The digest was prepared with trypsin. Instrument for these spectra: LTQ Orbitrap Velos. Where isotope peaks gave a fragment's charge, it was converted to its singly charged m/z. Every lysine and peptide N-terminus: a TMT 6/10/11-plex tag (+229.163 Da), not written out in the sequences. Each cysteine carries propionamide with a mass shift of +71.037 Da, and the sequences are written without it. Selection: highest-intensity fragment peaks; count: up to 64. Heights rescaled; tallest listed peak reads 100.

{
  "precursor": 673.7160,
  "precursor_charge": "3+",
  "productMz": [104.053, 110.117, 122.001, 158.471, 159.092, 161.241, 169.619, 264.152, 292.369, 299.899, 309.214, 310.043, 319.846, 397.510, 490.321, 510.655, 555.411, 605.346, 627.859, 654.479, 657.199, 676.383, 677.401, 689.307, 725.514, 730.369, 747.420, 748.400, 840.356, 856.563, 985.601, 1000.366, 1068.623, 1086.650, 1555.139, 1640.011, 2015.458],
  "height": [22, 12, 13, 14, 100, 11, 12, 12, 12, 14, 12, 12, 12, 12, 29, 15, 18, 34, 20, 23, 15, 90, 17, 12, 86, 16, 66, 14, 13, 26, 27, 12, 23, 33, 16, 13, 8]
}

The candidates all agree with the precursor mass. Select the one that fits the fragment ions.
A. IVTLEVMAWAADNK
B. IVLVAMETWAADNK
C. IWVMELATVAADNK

B

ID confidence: almost certain, 99%
Fragment assignments:
- 159.09: W immonium
- 676.38: y_4
- 725.51: b_5
- 747.42: y_5
- 605.35: y_3
- 1086.65: b_8
- 490.32: y_2
- 985.60: b_7
- 856.56: b_6
- 654.48: b_4
- 1068.62: b_8-18
- 104.05: M immonium
- 555.41: b_3